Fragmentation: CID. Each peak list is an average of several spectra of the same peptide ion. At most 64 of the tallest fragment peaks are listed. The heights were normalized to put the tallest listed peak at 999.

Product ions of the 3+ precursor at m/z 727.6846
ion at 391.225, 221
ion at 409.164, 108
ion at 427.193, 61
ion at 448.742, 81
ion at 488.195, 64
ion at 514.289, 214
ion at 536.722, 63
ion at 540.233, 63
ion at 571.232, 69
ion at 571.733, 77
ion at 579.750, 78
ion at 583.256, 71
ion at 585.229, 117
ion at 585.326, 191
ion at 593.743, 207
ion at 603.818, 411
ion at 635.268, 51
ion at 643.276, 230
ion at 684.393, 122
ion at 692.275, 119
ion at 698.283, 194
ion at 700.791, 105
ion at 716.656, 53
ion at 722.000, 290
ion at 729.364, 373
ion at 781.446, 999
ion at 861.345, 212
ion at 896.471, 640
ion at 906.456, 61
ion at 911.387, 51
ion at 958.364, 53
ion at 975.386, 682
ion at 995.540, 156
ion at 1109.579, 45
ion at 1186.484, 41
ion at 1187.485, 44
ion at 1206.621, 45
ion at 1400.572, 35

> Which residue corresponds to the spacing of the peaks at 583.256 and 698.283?
The separation is 115.027, consistent with aspartate (D) at residue mass 115.027.

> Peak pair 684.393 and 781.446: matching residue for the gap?
Gap 97.053: proline (P), residue mass 97.053.

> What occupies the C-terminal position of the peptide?
The residue is arginine (R).

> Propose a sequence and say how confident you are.
M[Oxidation]HANLDYNPNVDPVAPLER
Est. probability: 99%

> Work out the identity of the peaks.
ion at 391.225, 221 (y7++)
ion at 409.164, 108 (?)
ion at 427.193, 61 (?)
ion at 448.742, 81 (y8++)
ion at 488.195, 64 (b8++)
ion at 514.289, 214 (y4)
ion at 536.722, 63 (b9++)
ion at 540.233, 63 (?)
ion at 571.232, 69 (?)
ion at 571.733, 77 (?)
ion at 579.750, 78 (?)
ion at 583.256, 71 (b5)
ion at 585.229, 117 (b10-NH3++)
ion at 585.326, 191 (y5)
ion at 593.743, 207 (b10++)
ion at 603.818, 411 (y11++)
ion at 635.268, 51 (?)
ion at 643.276, 230 (b11++)
ion at 684.393, 122 (y6)
ion at 692.275, 119 (b12-NH3++)
ion at 698.283, 194 (b6)
ion at 700.791, 105 (b12++)
ion at 716.656, 53 (?)
ion at 722.000, 290 (p-NH3+++)
ion at 729.364, 373 (?)
ion at 781.446, 999 (y7)
ion at 861.345, 212 (b7)
ion at 896.471, 640 (y8)
ion at 906.456, 61 (?)
ion at 911.387, 51 (b8-CH4SO)
ion at 958.364, 53 (b8-NH3)
ion at 975.386, 682 (b8)
ion at 995.540, 156 (y9)
ion at 1109.579, 45 (y10)
ion at 1186.484, 41 (b10)
ion at 1187.485, 44 (b10 13C)
ion at 1206.621, 45 (y11)
ion at 1400.572, 35 (b12)

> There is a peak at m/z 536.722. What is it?
m/z 536.722 corresponds to b9++, i.e. the first 9 residues (MHANLDYNP), charge 2+.

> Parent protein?
Beta-amylase (BMY1, P55005), residues 439 to 457.

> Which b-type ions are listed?
b5, b6, b7, b8, b9, b10, b11 and b12.

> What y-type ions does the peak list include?
y4, y5, y6, y7, y8, y9, y10 and y11.